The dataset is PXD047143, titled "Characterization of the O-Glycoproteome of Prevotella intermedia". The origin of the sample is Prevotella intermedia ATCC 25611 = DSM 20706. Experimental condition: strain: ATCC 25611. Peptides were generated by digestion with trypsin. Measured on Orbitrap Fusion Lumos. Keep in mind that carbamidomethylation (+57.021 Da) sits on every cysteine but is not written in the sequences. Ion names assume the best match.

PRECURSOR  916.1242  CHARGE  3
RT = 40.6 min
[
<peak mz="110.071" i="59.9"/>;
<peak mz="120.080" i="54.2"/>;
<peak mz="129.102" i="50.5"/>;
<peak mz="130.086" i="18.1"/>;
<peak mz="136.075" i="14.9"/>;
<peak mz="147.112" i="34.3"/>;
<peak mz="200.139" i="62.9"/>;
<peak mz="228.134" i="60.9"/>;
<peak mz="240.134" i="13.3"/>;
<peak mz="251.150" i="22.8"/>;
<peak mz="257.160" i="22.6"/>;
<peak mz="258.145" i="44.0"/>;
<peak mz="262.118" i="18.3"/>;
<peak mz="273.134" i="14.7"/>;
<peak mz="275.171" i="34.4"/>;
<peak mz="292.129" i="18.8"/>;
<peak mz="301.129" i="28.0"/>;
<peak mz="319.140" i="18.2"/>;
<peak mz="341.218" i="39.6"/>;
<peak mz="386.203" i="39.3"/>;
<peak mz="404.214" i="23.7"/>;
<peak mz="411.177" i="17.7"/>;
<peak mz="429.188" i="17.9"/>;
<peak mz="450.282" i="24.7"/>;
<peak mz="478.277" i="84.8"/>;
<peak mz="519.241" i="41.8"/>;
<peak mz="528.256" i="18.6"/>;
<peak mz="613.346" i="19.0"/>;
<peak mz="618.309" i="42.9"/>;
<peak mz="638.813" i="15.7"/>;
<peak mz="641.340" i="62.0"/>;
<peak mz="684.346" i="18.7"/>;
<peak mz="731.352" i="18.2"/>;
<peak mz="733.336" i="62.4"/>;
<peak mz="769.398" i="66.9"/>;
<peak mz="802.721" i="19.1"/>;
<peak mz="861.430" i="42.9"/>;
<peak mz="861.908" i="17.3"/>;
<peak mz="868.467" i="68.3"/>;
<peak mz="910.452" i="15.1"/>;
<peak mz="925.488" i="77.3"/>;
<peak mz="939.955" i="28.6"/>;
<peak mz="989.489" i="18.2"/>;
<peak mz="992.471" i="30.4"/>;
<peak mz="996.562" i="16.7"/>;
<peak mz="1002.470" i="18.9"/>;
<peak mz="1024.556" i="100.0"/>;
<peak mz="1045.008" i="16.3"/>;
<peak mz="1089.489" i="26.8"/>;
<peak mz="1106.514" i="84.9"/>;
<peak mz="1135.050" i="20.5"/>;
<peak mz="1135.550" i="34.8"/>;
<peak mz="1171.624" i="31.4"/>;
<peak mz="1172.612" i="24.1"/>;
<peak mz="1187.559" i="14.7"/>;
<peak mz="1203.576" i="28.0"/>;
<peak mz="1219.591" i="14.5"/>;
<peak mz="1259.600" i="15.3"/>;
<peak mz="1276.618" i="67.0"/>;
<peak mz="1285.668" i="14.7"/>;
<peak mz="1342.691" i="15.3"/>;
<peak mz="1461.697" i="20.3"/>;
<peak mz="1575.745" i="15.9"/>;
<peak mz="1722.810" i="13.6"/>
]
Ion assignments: 147.11: y1 +K; 275.17: y2 +Q; 404.21: y3 +E; 519.24: y4 +D; 618.31: y5 +V; 733.34: y6 +D; 861.43: y7 +K; 992.47: y8 +M; 1106.51: y9 +N; 1219.59: y10 +I; 1276.62: y11 +G; 638.81: y11 2+; 1461.70: y13 +GQ; 731.35: y13 2+; 1575.75: y14 +N; 1722.81: y15 +F; 861.91: y15 2+; 939.96: y17 2+ +GV; 989.49: y18 2+ +V; 1135.05: y20 2+ +YQ; 1203.58: y21 2+ +H; 802.72: y21 3+; 228.13: b2 +NL; 341.22: b3 +L; 478.28: b4 +H; 641.34: b5 +Y; 769.40: b6 +Q; 868.47: b7 +V; 925.49: b8 +G; 1024.56: b9 +V; 1171.62: b10 +F; 1285.67: b11 +N; 1342.69: b12 +G; 129.10: y1-H2O; 130.09: y1-NH3; 257.16: y2-H2O; 258.15: y2-NH3; 386.20: y3-H2O; 1089.49: y9-NH3; 1259.60: y11-NH3; 1045.01: y19-NH3 2+; 200.14: a2; 450.28: a4; 613.35: a5; 996.56: a9; 910.45: parent-NH3 3+; 251.15: int(LH); 262.12: int(FN); 273.13: int(HY-CO); 292.13: int(YQ); 301.13: int(HY); 319.14: int(FNG); 429.19: int(HYQ); 528.26: int(HYQV); 110.07: H immonium; 120.08: F immonium; 136.08: Y immonium; 1135.55: y20 2+ M+1
Best match: NLLHYQVGVFNGQGINMKDVDEQK (confident, 99%)
Modified residues: none; Mass error: -1.3 ppm; Backbone bonds with an ion: 22 of 23; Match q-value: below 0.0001; Residues whose order the peaks leave open: N1-L2